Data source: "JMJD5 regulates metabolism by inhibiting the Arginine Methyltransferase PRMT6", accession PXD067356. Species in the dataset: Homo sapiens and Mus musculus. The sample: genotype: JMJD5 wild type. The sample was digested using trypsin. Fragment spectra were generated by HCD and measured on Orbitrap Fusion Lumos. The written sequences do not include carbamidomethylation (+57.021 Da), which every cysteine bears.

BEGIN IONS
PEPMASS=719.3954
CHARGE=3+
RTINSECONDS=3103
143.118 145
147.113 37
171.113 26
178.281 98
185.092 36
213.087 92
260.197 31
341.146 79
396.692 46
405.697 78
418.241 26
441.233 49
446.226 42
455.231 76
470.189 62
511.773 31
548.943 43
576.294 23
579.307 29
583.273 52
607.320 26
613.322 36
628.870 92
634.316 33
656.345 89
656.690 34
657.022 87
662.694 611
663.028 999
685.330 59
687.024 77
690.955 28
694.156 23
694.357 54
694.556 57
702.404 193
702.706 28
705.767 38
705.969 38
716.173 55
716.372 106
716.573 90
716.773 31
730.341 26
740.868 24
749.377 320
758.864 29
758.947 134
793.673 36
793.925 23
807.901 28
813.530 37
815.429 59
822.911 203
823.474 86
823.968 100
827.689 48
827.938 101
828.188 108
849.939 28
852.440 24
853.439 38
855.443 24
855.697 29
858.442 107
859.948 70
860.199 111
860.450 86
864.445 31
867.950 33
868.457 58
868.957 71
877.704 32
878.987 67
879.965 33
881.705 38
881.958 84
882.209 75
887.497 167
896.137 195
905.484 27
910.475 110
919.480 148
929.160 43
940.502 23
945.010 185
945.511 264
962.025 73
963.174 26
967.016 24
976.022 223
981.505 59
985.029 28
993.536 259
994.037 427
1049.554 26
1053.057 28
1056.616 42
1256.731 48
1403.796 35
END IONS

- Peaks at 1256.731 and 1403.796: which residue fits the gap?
  Gap: 147.065 | Match: phenylalanine (F) | Residue mass: 147.068

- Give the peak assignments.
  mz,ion
147.113,y1 +K
260.197,y2 +L
813.530,y7
1056.616,y9 +NE
1256.731,y11 +SL
628.870,y11²⁺
1403.796,y12 +F
702.404,y12²⁺
758.947,y13²⁺ +L
823.474,y14²⁺ +E
887.497,y15²⁺ +Q
945.010,y16²⁺ +D
993.536,y17²⁺ +P
662.694,y17³⁺
171.113,b2 +GL
878.987,y15-NH3²⁺
985.029,y17-NH3²⁺
143.118,a2
663.028,y17³⁺ M+1
823.968,y14²⁺ M+1
945.511,y16²⁺ M+1
994.037,y17²⁺ M+1

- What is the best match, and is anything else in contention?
  GLPDQELFSLNEGVRQLLK
ID confidence: very high